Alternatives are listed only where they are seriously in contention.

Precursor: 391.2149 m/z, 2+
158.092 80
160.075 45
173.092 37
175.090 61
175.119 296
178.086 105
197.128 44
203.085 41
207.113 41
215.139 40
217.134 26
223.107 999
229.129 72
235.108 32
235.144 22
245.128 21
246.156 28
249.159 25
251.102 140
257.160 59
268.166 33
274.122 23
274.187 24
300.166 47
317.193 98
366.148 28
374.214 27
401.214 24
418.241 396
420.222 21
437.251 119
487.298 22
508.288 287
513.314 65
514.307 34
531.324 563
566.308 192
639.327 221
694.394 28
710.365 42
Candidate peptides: {"SYLTAAR": 0.99}
Elemental formula: C34H56N10O11; Calculated mass: 780.4130 Da; Mass error: +2.9 ppm; Explained intensity: 67%; Cleavages seen: 6 of 6; Protein: Indole-3-glycerol phosphate synthase (trpC, Q5LRH7); Position in protein: 105-111; Taxon: Ruegeria pomeroyi; Order taken from the database: none
Annotation: y1 (175.119), y2 (246.156), y3 (317.193), y4 (418.241), y5 (531.324), y6 (694.394), b2 (251.102), y1-NH3 (158.092), y2-NH3 (229.129), y3-NH3 (300.166), y4-NH3 (401.214), y5-H2O (513.314), y5-H2O^2 (257.160), a2 (223.107), int(TA) (173.092), int(LT-H2O) (197.128), int(LT) (215.139)

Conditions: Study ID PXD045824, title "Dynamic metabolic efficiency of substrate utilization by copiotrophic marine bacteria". Organisms in this study: Alteromonas macleodii and Ruegeria pomeroyi DSS-3. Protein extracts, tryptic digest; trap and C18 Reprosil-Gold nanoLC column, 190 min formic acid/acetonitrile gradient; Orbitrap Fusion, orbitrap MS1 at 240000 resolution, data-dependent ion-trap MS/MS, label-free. The sample: strain: DSS-3; material: cells; medium: acetate. Protease for the digest: trypsin. The instrument in this experiment was Orbitrap Fusion.